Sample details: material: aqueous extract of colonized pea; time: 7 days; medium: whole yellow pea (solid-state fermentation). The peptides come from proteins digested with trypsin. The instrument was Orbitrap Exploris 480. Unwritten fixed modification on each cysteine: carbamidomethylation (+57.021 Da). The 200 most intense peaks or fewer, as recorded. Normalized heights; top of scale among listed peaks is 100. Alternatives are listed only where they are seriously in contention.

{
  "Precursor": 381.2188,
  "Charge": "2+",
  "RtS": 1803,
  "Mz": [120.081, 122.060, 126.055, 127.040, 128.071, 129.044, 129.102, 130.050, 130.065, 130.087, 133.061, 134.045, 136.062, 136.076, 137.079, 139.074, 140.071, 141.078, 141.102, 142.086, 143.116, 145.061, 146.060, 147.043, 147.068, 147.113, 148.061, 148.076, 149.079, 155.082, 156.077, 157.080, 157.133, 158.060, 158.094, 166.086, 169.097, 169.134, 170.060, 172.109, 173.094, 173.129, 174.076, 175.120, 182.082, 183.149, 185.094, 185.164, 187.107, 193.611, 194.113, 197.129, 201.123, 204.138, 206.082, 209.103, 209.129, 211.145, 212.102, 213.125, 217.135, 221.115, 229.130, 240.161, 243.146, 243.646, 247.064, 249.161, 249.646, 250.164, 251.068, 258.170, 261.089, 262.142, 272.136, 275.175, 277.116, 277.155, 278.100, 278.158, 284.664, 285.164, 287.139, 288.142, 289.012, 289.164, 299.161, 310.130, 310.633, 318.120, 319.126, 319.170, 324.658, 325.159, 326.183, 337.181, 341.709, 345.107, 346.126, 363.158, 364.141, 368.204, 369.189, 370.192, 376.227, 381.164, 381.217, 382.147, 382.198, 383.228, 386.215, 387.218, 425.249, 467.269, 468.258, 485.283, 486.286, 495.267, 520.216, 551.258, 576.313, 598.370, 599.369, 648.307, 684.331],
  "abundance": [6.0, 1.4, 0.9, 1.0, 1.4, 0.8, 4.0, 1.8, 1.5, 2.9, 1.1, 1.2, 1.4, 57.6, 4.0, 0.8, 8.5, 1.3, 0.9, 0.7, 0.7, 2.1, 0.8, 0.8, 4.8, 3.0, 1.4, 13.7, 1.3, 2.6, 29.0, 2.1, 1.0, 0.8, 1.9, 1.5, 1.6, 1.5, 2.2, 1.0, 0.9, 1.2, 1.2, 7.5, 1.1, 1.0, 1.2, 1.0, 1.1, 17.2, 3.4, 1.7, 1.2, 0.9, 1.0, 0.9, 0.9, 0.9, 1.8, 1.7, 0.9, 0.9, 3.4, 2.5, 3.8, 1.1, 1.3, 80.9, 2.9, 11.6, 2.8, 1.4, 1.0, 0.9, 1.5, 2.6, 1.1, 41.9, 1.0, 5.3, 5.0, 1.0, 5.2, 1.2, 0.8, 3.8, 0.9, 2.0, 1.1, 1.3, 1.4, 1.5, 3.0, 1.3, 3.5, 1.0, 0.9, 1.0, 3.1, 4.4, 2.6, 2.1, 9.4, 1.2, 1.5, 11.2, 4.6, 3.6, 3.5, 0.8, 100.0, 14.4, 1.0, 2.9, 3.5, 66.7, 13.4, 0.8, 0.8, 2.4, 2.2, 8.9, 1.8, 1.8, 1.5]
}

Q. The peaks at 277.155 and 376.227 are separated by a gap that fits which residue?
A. That is a gap of 99.072, so it matches valine (V) (residue mass 99.068).

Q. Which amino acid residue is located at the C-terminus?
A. Arginine, symbol R.

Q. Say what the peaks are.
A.
- y1 +R, 175.12
- y3 +GG, 289.16
- y4 +P, 386.22
- y4 2+, 193.61
- y5 +V, 485.28
- y5 2+, 243.15
- y6 +I, 598.37
- b2 +YI, 277.16
- b3 +V, 376.23
- y1-NH3, 158.09
- y3-NH3, 272.14
- y4-H2O, 368.20
- y4-NH3, 369.19
- y4-NH3 2+, 185.09
- y5-NH3, 468.26
- a2, 249.16
- internal-PG, 155.08
- internal-VP-CO, 169.13
- internal-VP, 197.13
- internal-PGG, 212.10
- imm(Y), 136.08
- imm(Y) isotope, 137.08
- y4 2+ isotope, 194.11
- y5 2+ isotope, 243.65
- a2 isotope, 250.16
- b2 isotope, 278.16
- y4-NH3 isotope, 370.19
- y4 isotope, 387.22
- y5 isotope, 486.29
- y6 isotope, 599.37

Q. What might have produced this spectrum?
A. YIVPGGR
Confidence in the match: 0.98

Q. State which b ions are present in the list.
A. b2 and b3.

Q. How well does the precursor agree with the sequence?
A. A theoretical m/z of 381.2189 puts the error at -0.2 ppm.

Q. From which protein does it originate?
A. DNA, SC012 (AO090012000350, Q2UD25, Aspergillus oryzae), residues 20 to 26.

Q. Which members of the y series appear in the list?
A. y1, y3, y4, y5 and y6.